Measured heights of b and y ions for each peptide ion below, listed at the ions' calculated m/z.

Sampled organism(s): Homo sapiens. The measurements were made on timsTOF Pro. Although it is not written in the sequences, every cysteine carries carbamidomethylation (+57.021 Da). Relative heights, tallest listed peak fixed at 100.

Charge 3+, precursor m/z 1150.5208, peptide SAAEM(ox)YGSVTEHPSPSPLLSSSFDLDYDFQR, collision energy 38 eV
230.114 / 53 "b3"
359.156 / 61 "b4"
506.192 / 60 "b5"
669.255 / 47 "b6"
696.807 / 100 "y11^2+"
728.336 / 68 "y5"
813.308 / 42 "b8"
824.351 / 47 "b16^2+"
843.363 / 52 "y6"
901.933 / 66 "y15^2+"
912.377 / 30 "b9"
929.420 / 60 "b18^2+"
956.447 / 35 "y7"
985.962 / 65 "b19^2+"
993.976 / 47 "y17^2+"
1071.474 / 6 "y8"
1116.510 / 64 "b22^2+"
1154.548 / 19 "y20^2+"
1190.044 / 51 "b23^2+"
1218.543 / 84 "y9"
1247.558 / 66 "b24^2+"
1269.593 / 45 "y22^2+"
1279.526 / 14 "b12"
1305.575 / 26 "y10"
1361.613 / 81 "b26^2+"
1391.154 / 30 "y25^2+"
1392.607 / 23 "y11"
1472.685 / 89 "y26^2+"
1610.724 / 20 "y28^2+"

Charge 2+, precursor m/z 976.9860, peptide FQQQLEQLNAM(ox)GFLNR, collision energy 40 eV
289.162 / 27 "y2"
402.246 / 82 "y3"
404.193 / 94 "b3"
532.251 / 31 "b4"
549.314 / 80 "y4"
645.336 / 58 "b5"
753.371 / 100 "y6"
774.378 / 84 "b6"
824.408 / 64 "y7"
902.437 / 18 "b7"
938.451 / 64 "y8"
1015.521 / 42 "b8"
1051.535 / 67 "y9"
1179.594 / 62 "y10"
1308.636 / 27 "y11"
1421.721 / 27 "y12"

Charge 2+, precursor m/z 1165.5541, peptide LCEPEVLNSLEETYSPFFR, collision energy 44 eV
403.165 / 74 "b3"
566.309 / 64 "y4"
629.260 / 56 "b5"
653.341 / 43 "y5"
728.328 / 100 "b6"
816.404 / 30 "y6"
841.412 / 49 "b7"
917.452 / 52 "y7"
955.455 / 15 "b8"
1042.487 / 59 "b9"
1155.571 / 58 "b10"
1175.537 / 92 "y9"

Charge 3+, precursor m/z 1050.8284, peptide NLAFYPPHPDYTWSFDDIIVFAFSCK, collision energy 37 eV
228.134 / 81 "b2"
394.175 / 82 "y3"
446.240 / 94 "b4"
541.244 / 43 "y4"
609.303 / 53 "b5"
759.349 / 54 "y6"
858.418 / 67 "y7"
1037.520 / 100 "b9"
1090.492 / 66 "b18^2+"
1147.034 / 85 "b19^2+"
1152.547 / 47 "b10"
1314.640 / 27 "y11"

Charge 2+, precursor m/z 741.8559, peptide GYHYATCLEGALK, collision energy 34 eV
260.197 / 91 "y2"
331.234 / 100 "y3"
358.151 / 62 "b3"
521.214 / 37 "b4"
592.251 / 55 "b5"
630.382 / 60 "y6"
693.299 / 25 "b6"
790.413 / 55 "y7"
853.330 / 28 "b7"
891.460 / 7 "y8"
962.498 / 63 "y9"
1125.561 / 36 "y10"
1152.478 / 39 "b10"

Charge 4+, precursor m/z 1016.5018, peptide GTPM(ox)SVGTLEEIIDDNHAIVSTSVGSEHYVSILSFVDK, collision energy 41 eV
403.165 / 66 "b4"
589.265 / 59 "b6"
654.353 / 81 "y11^2+"
718.875 / 100 "y12^2+"
747.334 / 47 "b8"
908.509 / 65 "y8"
948.936 / 72 "b18^2+"
977.991 / 97 "y18^2+"
1007.577 / 57 "y9"
1270.613 / 76 "b25^2+"
1302.651 / 69 "y24^2+"
1523.774 / 19 "y13"

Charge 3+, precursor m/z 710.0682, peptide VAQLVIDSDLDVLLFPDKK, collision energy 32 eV
275.208 / 44 "y2"
299.171 / 63 "b3"
374.224 / 58 "y6^2+"
412.255 / 94 "b4"
430.766 / 62 "y7^2+"
480.300 / 49 "y8^2+"
487.287 / 32 "y4"
511.324 / 59 "b5"
537.813 / 80 "y9^2+"
594.355 / 63 "y10^2+"
624.408 / 50 "b6"
634.356 / 81 "y5"
695.385 / 43 "y12^2+"
739.435 / 66 "b7"
747.440 / 100 "y6"
752.898 / 55 "y13^2+"
809.440 / 76 "y14^2+"
858.975 / 59 "y15^2+"
860.524 / 31 "y7"
915.517 / 57 "y16^2+"
941.494 / 30 "b9"
959.592 / 40 "y8"
979.546 / 82 "y17^2+"
991.546 / 15 "b18^2+"
1015.064 / 55 "y18^2+"
1054.578 / 23 "b10"
1074.619 / 24 "y9"
1169.605 / 24 "b11"
1641.910 / 16 "b15"

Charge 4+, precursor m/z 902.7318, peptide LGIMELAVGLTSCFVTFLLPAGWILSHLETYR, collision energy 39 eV
284.197 / 29 "b3"
338.182 / 62 "y2"
415.237 / 44 "b4"
544.280 / 87 "b5"
566.311 / 76 "y9^2+"
568.273 / 55 "y4"
657.364 / 30 "b6"
681.357 / 49 "y5"
687.862 / 36 "y11^2+"
723.380 / 55 "y12^2+"
728.401 / 64 "b7"
771.907 / 100 "y13^2+"
818.416 / 25 "y6"
827.470 / 25 "b8"
828.449 / 34 "y14^2+"
884.491 / 20 "b9"
884.991 / 64 "y15^2+"
905.448 / 69 "y7"
958.525 / 37 "y16^2+"
997.575 / 18 "b10"
1009.049 / 59 "y17^2+"
1018.532 / 19 "y8"
1131.616 / 63 "y9"
1132.117 / 74 "y19^2+"
1255.649 / 45 "y21^2+"
1317.695 / 33 "y10"
1374.716 / 24 "y11"

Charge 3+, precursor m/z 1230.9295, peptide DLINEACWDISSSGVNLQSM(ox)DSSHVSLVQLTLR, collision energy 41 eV
342.202 / 61 "b3"
389.251 / 74 "y3"
456.245 / 100 "b4"
585.288 / 93 "b5"
630.393 / 53 "y5"
656.325 / 44 "b6"
727.902 / 49 "y13^2+"
729.462 / 38 "y6"
816.356 / 7 "b7"
844.935 / 44 "y15^2+"
908.965 / 99 "y16^2+"
1002.435 / 25 "b8"
1022.528 / 50 "y18^2+"
1100.573 / 48 "y20^2+"
1144.089 / 63 "y21^2+"
1230.546 / 7 "b10"
1231.121 / 42 "y23^2+"
1345.177 / 49 "y25^2+"
1438.216 / 41 "y26^2+"

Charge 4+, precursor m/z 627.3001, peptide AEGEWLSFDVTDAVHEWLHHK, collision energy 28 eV
284.172 / 18 "y2"
387.151 / 35 "b4"
421.231 / 33 "y3"
534.315 / 27 "y4"
543.286 / 43 "y8^2+"
573.230 / 39 "b5"
578.804 / 50 "y9^2+"
636.318 / 77 "y10^2+"
686.314 / 47 "b6"
686.841 / 100 "y11^2+"
720.394 / 48 "y5"
736.376 / 55 "y12^2+"
773.346 / 50 "b7"
793.889 / 73 "y13^2+"
849.437 / 29 "y6"
867.423 / 32 "y14^2+"
910.939 / 48 "y15^2+"
986.495 / 23 "y7"
1035.442 / 8 "b9"
1085.564 / 27 "y8"

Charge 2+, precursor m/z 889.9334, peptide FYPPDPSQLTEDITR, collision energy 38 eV
311.139 / 100 "b2"
504.278 / 89 "y4"
505.245 / 78 "b4"
620.271 / 54 "b5"
734.368 / 65 "y6"
1045.499 / 37 "b9"
1062.543 / 51 "y9"
1159.595 / 25 "y10"
1371.675 / 47 "y12"

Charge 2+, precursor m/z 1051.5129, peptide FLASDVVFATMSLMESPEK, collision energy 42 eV
261.160 / 22 "b2"
332.197 / 100 "b3"
373.208 / 73 "y3"
419.229 / 39 "b4"
460.240 / 49 "y4"
534.256 / 85 "b5"
589.283 / 27 "y5"
633.324 / 49 "b6"
720.323 / 32 "y6"
732.393 / 52 "b7"
833.407 / 29 "y7"
879.461 / 45 "b8"
920.439 / 47 "y8"
950.498 / 35 "b9"
1051.480 / 48 "y9"
1051.546 / 25 "b10"
1152.527 / 14 "y10"
1223.565 / 34 "y11"
1370.633 / 43 "y12"